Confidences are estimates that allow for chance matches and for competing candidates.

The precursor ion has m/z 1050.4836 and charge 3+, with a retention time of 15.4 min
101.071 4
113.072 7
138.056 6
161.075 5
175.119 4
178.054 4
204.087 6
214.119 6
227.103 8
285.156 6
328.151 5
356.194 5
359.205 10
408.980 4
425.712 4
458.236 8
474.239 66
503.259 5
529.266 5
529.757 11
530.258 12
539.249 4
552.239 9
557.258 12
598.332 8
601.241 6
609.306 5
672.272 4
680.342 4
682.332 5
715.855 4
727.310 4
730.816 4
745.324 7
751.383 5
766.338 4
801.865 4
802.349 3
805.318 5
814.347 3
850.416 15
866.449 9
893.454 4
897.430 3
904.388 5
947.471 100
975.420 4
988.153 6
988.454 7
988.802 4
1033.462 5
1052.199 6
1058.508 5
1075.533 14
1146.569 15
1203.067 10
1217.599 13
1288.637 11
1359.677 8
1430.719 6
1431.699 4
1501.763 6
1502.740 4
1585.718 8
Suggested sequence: GMPETTQPDKQC(triox)GQVAAAAAAQPPASHGPER
Reliability: very low
Neutral mass: 3148.429 Da
Assigned peaks: 947.471 = y9 | 474.239 = y9++ | 850.416 = y8 | 1146.569 = y11 | 1075.533 = y10 | 1217.599 = y12 | 557.258 = PETTQ internal | 530.258 = y10-NH3++ 13C | 529.757 = y10-NH3++ | 1288.637 = y13 | 1203.067 = y24++ | 458.236 = y4 | 227.103 = PE internal | 1359.677 = y14 | 745.324 = b7 | 285.156 = GQV internal | 1501.763 = y16 | 1430.719 = y15 | 214.119 = AAA internal | 356.194 = GQVA internal | 682.332 = y6 | 328.151 = PET internal | 161.075 = a2 | 529.266 = y10-H2O++ | 751.383 = y16++ | 1058.508 = y10-NH3 | 609.306 = y12++ | 101.071 = immonium Q | 175.119 = y1 | 680.342 = y14++ | 715.855 = y15++ | 727.310 = b7-H2O | 425.712 = y8++ | 893.454 = y19++

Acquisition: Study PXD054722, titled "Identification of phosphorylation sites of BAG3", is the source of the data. Source species: Homo sapiens. Digest: trypsin. Fragmentation was carried out by HCD, with Q Exactive as the instrument.